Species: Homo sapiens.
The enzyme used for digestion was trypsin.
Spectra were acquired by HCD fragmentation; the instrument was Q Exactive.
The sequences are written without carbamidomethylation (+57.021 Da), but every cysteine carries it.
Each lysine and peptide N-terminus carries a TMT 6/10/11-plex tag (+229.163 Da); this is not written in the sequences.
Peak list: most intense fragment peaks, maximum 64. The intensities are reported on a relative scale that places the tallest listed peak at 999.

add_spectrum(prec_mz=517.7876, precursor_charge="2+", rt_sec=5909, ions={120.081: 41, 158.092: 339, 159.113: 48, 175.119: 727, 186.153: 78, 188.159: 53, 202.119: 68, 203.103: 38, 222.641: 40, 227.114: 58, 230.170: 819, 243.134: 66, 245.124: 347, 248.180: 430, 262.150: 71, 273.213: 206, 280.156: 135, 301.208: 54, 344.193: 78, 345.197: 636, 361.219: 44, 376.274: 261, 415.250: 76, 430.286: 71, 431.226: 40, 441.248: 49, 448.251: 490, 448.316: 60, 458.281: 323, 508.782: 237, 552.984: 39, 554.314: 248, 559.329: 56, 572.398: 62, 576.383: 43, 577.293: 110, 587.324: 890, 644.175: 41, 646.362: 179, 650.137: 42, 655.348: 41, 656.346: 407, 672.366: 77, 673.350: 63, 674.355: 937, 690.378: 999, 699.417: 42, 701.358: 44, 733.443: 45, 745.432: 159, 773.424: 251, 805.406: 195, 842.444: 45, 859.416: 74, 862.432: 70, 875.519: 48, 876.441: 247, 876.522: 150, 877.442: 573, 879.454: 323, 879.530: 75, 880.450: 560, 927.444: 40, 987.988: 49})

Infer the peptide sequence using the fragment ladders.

For precursor m/z 517.7876 and charge 2+: neutral mass 1033.561 Da.

The y-ion series, read from the C-terminus, with a start of 19.018 (water plus a proton):
y1 175.119: +156.101 = R
y2 262.150: +87.031 = S
y3 361.219: +99.069 = V
y4 448.251: +87.032 = S
y5 577.293: +129.042 = E
y6 690.378: +113.085 = L/I
The gap from the last y ion to the whole peptide (MH+) is 344.19, which corresponds to D with the terminal +229.16

Start at 1.007 (a proton) and follow the b series from the N-terminus:
b1 345.197: +344.190 = D with the terminal +229.16
b2 458.281: +113.084 = L/I
b3 587.324: +129.043 = E
b4 674.355: +87.031 = S
b5 773.424: +99.069 = V
Final b -> MH+ less water: 243.13 = a gap, perhaps R + S

The matching peptide is DLESVSR; 1033.561 Da is its calculated mass. Caveat: nothing in these steps tells L from I.

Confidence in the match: 0.99
Matched peaks:
175.119 y1 +R
262.150 y2 +S
361.219 y3 +V
448.251 y4 +S
577.293 y5 +E
690.378 y6 +L
345.197 b1 +D
458.281 b2 +L
587.324 b3 +E
674.355 b4 +S
773.424 b5 +V
158.092 y1-NH3
245.124 y2-NH3
344.193 y3-NH3
431.226 y4-NH3
672.366 y6-H2O
673.350 y6-NH3
656.346 b4-H2O
842.444 b6-H2O
430.286 a2
559.329 a3
646.362 a4
745.432 a5
508.782 p-H2O++
243.134 internal-LE
230.170 whole tag